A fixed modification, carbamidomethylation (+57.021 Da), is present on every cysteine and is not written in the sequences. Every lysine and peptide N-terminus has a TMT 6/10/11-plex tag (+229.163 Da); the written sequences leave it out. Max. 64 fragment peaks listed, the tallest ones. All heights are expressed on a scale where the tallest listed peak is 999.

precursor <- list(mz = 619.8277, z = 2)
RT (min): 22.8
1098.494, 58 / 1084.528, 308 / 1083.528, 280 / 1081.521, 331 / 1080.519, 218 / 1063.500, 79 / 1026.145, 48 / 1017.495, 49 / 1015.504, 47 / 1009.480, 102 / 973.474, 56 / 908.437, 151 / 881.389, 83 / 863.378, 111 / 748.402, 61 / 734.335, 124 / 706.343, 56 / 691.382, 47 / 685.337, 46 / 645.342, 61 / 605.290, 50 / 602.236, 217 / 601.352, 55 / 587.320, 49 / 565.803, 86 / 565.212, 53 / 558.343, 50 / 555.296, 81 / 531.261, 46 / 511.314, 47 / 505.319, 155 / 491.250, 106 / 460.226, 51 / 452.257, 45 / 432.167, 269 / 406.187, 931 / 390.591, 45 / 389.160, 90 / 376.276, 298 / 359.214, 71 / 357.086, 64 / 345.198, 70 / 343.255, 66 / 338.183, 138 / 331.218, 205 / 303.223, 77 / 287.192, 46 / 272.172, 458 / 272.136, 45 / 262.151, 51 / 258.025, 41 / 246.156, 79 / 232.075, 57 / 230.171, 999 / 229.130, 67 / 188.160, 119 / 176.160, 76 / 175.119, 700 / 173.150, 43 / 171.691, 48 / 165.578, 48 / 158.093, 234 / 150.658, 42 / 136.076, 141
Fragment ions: 376.276 (y1 +K); 505.319 (y2 +E); 691.382 (y4 +GE); 748.402 (y5 +G); 908.437 (y6 +C); 331.218 (b1 +T); 491.250 (b2 +C); 605.290 (b4 +GG); 734.335 (b5 +E); 863.378 (b6 +E); 303.223 (a1); 706.343 (a5); 230.171 (whole tag)
Sequence: TCGGEEK
ID confidence: 99%
Calculated mass: 1237.6378 Da | Explained intensity: 27% | Bond coverage: 6 of 6 | Order not fixed by the main ion series: none

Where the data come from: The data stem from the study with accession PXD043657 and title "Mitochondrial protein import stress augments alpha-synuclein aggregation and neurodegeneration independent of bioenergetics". Species sampled: Mus musculus. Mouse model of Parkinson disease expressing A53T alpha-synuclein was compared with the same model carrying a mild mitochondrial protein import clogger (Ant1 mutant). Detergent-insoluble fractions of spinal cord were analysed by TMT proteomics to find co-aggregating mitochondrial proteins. The sample: material: spinal cord, Triton X-100 insoluble fraction; extract: 0.5% Triton X-100 insoluble fraction. Proteolysis was carried out with trypsin. Instrument = Orbitrap Fusion Lumos.